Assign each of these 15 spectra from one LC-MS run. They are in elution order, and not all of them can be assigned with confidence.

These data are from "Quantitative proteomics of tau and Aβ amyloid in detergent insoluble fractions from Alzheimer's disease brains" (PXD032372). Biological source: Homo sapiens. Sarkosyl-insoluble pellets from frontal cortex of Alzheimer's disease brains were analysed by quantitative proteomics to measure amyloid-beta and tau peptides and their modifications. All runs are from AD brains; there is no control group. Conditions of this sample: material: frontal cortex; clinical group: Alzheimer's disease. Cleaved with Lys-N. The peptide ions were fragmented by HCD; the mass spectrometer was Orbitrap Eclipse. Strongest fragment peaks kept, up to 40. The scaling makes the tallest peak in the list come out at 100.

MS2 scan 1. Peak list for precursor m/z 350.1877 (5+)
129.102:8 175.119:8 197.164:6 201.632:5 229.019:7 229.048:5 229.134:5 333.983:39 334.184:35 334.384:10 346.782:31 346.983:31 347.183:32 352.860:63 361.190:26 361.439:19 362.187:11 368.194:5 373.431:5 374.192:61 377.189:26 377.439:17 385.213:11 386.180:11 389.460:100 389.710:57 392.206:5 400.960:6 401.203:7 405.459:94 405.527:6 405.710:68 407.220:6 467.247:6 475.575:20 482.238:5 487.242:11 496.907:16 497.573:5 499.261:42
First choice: KLGGRDSRSGSPM[Oxidation]ARR (prob. 0.60); or something unlisted (prob. 0.40)
Identified fragments:
175.119 y1
201.632 y3^2
374.192 y10^3
499.261 b10-17^2
346.782 prec-17^5
346.983 prec-17^5 M+1
347.183 prec-17^5 M+2

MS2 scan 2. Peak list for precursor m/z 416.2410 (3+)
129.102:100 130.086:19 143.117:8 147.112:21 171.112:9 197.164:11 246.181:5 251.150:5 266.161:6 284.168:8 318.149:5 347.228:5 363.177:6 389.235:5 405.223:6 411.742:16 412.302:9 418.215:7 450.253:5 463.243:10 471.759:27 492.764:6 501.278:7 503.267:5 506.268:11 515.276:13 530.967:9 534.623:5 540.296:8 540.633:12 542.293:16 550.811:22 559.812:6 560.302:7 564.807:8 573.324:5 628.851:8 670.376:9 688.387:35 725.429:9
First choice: KIGIM[Oxidation]PGHIHK (prob. 0.99)
Identified fragments:
147.112 y1
284.168 y2
688.387 y6
418.215 y7^2
503.267 y9^2
559.812 y10^2
550.811 b10^2
129.102 y1-18
130.086 y1-17
266.161 y2-18
542.293 b5-17
318.149 int. GIM[Oxidation]
405.223 int. PGHI

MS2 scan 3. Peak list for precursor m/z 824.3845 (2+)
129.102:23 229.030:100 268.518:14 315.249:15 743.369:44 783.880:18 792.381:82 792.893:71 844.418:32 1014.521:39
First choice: KM[Oxidation]NEDGLTPEQRVD (prob. 0.60); or something unlisted (prob. 0.40)
Identified fragments:
743.369 y6
844.418 y7
1014.521 y9

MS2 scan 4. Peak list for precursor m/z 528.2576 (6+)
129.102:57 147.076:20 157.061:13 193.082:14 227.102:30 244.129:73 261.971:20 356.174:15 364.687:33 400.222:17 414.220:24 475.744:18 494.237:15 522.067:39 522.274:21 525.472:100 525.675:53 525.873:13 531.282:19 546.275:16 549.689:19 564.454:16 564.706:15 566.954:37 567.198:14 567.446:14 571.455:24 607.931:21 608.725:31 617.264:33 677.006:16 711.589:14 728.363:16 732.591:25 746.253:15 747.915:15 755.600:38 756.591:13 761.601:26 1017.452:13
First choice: KDRVNDVC[Carbamidomethyl]TNGQDLIKKNNHHEENISS (prob. 0.60); or something unlisted (prob. 0.40)
Identified fragments:
193.082 y2
244.129 b2
400.222 b3
728.363 b6
364.687 b6^2
414.220 b7^2
494.237 b8^2
227.102 b2-17
356.174 b6-17^2

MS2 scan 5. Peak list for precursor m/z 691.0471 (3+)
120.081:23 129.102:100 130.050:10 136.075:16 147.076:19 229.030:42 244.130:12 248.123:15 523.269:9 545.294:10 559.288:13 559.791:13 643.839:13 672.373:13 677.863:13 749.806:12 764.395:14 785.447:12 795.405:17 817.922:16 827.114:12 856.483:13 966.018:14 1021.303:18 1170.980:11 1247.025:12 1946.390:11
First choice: KLRTDSQSEAVAIQAIRNA (prob. 0.90)
Identified fragments:
672.373 y6
523.269 b9^2
643.839 b12^2
764.395 b14^2
856.483 b16^2

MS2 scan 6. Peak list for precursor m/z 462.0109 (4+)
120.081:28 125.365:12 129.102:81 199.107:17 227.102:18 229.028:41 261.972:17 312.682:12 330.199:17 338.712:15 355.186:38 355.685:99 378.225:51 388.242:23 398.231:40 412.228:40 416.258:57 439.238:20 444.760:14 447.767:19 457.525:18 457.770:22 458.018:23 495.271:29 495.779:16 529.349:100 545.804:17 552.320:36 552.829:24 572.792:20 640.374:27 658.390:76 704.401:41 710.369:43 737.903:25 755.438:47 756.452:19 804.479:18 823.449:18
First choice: KGKGFSVVADTPELQRI (prob. 0.90)
Identified fragments:
416.258 y3
529.349 y4
658.390 y5
755.438 y6
378.225 y6^2
737.903 y13^2
704.401 b7
495.271 b10^2
545.804 b11^2
640.374 y5-18
120.081 Imm-F

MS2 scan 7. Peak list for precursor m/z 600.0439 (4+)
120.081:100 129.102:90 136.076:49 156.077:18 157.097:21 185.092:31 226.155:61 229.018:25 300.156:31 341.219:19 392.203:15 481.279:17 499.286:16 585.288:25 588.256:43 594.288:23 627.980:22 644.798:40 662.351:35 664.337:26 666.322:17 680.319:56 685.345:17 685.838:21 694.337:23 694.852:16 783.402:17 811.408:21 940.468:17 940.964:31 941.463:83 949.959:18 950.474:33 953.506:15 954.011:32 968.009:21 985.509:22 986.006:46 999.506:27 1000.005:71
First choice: KEAQSRC[Carbamidomethyl]GEEIAVQFVDM[Oxidation]VKG (prob. 0.90)
Identified fragments:
664.337 y6
811.408 y7
588.256 b10^2
644.798 b11^2
680.319 b12^2
120.081 Imm-F
Probable co-eluting peptide: KTHSVETPYGSVTFTVYGTPKP/4 at m/z 599.81, with y3 341.219, y5 499.286, y6 662.351, b7 783.402

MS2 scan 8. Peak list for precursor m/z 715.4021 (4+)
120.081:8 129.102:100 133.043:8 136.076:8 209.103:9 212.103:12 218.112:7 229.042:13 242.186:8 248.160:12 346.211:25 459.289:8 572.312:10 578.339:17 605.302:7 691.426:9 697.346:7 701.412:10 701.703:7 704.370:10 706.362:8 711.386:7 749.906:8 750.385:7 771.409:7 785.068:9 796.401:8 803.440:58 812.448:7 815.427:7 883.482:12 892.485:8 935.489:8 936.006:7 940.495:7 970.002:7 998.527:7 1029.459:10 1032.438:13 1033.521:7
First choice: KLQAHLVAQTNLLRNQAEEELIKAQ (prob. 0.90)
Identified fragments:
218.112 y2
346.211 y3
459.289 y4
701.412 y6
771.409 y13^2
935.489 y16^2
242.186 b2
578.339 b5
691.426 b6
812.448 y7-18
706.362 y12-17^2

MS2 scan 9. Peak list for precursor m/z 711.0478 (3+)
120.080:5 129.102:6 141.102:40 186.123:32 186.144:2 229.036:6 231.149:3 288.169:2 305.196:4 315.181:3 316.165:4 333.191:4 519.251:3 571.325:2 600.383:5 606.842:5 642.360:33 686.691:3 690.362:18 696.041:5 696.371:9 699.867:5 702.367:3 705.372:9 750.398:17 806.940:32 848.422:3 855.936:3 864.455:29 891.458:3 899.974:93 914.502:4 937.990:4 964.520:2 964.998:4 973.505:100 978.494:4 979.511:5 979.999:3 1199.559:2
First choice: unknown

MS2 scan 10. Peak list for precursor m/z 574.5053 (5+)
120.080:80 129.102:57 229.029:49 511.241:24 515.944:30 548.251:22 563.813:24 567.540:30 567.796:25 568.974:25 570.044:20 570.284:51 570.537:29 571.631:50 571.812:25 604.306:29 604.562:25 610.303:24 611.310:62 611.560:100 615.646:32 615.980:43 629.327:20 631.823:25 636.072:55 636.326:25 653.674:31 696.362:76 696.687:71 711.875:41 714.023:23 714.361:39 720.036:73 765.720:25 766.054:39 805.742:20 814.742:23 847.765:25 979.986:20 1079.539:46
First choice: KAVESLRAISHEHSPSDLEAHFVPLV (prob. 0.85); or something unlisted (prob. 0.15)
Identified fragments:
515.944 b14^3
615.646 b17^3
696.362 b19^3
1079.539 b20^2
720.036 b20^3
765.720 b21^3
814.742 b22^3
847.765 b23^3
120.080 Imm-F
615.980 b17^3 M+1
766.054 b21^3 M+1

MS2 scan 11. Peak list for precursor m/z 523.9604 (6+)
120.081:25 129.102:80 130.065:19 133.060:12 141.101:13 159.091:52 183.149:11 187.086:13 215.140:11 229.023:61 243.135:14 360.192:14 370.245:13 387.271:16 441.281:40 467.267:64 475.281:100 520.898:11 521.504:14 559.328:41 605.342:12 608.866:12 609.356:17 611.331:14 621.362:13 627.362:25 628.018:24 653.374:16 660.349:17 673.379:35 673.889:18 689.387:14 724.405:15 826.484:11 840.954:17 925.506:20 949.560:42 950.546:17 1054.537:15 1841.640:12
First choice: KAAVAWEAGKPLSIEEIEVAPPKAHEVRI (prob. 0.90)
Identified fragments:
387.271 y3
653.374 y5
724.405 y6
949.560 y8
475.281 y8^2
559.328 y10^2
608.866 y11^2
673.379 y12^2
370.245 b4
441.281 b5
627.362 b6
840.954 b16^2
609.356 b6-18
215.140 int. IE-28
243.135 int. IE
660.349 int. PPKAHE
159.091 Imm-W

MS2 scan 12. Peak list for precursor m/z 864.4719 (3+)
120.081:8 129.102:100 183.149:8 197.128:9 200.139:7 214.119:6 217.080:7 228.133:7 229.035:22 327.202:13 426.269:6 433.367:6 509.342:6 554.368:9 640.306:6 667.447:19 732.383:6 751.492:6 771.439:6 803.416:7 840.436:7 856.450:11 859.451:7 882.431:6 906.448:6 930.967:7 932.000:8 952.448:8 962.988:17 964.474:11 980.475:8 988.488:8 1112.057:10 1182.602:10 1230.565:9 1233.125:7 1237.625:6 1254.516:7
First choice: KVVNIIPVIAKADTM[Oxidation]TLEEKSEF (prob. 0.60); or something unlisted (prob. 0.40)
Identified fragments:
1230.565 y10
962.988 y17^2
1182.602 y21^2
554.368 b5
667.447 b6
964.474 y8-18
120.081 Imm-F

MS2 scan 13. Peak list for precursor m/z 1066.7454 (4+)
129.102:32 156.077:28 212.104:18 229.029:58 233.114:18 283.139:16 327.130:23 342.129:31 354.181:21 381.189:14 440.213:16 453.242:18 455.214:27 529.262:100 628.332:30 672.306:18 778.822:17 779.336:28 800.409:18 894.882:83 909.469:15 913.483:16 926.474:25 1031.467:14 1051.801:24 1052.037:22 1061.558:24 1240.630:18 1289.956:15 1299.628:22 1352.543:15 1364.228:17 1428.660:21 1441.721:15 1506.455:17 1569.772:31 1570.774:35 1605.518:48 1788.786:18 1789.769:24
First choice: KLGLGIDEDEVAAEEPNAAVPDEIPPLEGDEDASRMEEVD (prob. 0.60); or something unlisted (prob. 0.40)
Identified fragments:
233.114 y2
1352.543 y12
1788.786 y16
894.882 y16^2
1240.630 b12
1569.772 b15
1570.774 b15 M+1

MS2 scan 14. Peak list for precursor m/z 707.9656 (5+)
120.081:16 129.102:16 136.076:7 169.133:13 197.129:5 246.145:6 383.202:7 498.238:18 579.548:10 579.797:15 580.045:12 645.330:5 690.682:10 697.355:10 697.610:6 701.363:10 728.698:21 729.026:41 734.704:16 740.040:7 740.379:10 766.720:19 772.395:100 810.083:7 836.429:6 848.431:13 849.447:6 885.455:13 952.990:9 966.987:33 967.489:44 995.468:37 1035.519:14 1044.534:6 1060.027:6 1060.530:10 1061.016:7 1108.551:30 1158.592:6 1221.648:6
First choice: KLAMQEFM[Oxidation]ILPVGAANFREAMRIGAEVYHNL (prob. 0.90)
Identified fragments:
246.145 y2
383.202 y3
645.330 y5
1060.027 y19^2
740.040 y20^3
772.395 y21^3
810.083 y22^3
701.363 b6
848.431 b7
995.468 b8
498.238 b8^2
1108.551 b9
1221.648 b10
169.133 int. PV-28
197.129 int. PV
120.081 Imm-F
136.076 Imm-Y
740.379 y20^3 M+1
1060.530 y19^2 M+1

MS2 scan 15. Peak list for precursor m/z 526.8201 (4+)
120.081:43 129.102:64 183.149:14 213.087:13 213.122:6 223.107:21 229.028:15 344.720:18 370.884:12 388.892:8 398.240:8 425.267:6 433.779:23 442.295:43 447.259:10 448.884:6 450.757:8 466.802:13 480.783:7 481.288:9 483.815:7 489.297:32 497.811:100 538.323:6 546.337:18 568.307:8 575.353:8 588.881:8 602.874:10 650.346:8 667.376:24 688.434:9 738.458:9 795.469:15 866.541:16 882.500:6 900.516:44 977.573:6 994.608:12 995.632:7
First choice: KQLRLINQPLPDLKNVKS (prob. 0.90)
Identified fragments:
447.259 y4
575.353 y5
688.434 y6
344.720 y6^2
900.516 y8
450.757 y8^2
370.884 y10^3
866.541 b7
433.779 b7^2
994.608 b8
497.811 b8^2
546.337 b9^2
602.874 b10^2
882.500 y8-18
120.081 b2-18^2
425.267 b7-17^2
977.573 b8-17
489.297 b8-17^2
213.087 int. PD
568.307 int. PDLKN
667.376 int. PDLKNV